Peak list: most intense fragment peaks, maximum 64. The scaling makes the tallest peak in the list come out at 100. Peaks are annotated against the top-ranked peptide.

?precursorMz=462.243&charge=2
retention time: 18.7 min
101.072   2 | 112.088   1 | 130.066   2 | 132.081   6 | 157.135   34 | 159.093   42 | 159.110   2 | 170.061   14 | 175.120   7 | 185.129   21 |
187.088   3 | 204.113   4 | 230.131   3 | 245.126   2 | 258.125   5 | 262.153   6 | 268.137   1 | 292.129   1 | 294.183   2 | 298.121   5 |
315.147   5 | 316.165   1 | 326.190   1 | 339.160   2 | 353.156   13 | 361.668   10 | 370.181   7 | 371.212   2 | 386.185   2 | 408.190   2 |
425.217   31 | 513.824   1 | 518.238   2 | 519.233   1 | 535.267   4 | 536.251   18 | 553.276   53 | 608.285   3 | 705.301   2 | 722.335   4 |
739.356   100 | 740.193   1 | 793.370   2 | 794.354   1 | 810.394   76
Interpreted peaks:
m/z 175.120: y1 +R
m/z 262.153: y2 +S
m/z 425.217: y3 +Y
m/z 553.276: y4 +Q
m/z 739.356: y5 +W
m/z 370.181: y5^2
m/z 810.394: y6 +A
m/z 185.129: b2 +IA
m/z 371.212: b3 +W
m/z 245.126: y2-NH3
m/z 408.190: y3-NH3
m/z 535.267: y4-H2O
m/z 536.251: y4-NH3
m/z 268.137: y4-H2O^2
m/z 722.335: y5-NH3
m/z 361.668: y5-NH3^2
m/z 793.370: y6-NH3
m/z 157.135: a2
m/z 230.131: int. AW-CO
m/z 258.125: int. AW
m/z 292.129: int. QY
m/z 315.147: int. WQ
m/z 386.185: int. AWQ
m/z 101.072: immonium Q
m/z 112.088: immonium R-NH3
m/z 159.093: immonium W
Peptide matches:
1) IAWQYSR (prob. 99%)
Molecular formula: C43H62N12O11
Calculated mass: 922.4661 Da
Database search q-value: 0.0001
Species: Acididesulfobacillus acetoxydans

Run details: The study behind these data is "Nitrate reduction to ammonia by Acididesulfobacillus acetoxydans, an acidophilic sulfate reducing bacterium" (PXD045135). Taxonomy: Acididesulfobacillus acetoxydans. Sample details: strain: DSM 29876; material: cells; medium: anoxic basal medium with glycerol and yeast extract; time: mid-exponential phase; treatment: nitrate as electron acceptor (20 mM nitrate). The peptides come from proteins digested with trypsin. Fragmentation by HCD; spectra measured on Orbitrap Exploris 480.